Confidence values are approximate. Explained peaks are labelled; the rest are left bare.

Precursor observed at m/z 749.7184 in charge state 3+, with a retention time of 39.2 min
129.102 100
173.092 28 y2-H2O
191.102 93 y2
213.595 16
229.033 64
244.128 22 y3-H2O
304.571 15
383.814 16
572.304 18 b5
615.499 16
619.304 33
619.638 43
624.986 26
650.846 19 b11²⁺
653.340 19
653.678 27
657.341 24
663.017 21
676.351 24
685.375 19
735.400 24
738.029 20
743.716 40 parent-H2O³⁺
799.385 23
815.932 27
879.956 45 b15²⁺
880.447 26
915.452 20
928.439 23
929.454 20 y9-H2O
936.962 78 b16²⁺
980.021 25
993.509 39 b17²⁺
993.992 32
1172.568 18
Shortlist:
* KTLNDKTENQKSLEENLATA 0.90
Modified residues: none
Elemental formula: C93H159N27O37
Monoisotopic mass: 2246.1390 Da
Cleavages seen: 6 of 19
Protein match: Leucine zipper transcription factor-like protein 1 (LZTFL1, Q9NQ48)
Protein positions: 224-243
Organism: Homo sapiens
Observed mass: 2246.133 Da
Stretches of unproven order: K1-D5, K6-K11, S12-E15, T19-A20

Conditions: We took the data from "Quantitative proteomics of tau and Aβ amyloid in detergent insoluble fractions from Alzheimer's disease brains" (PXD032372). Sample organism: Homo sapiens. Enzyme used for proteolysis: Lys-N. The measurements used Orbitrap Eclipse as the mass spectrometer and HCD for fragmentation.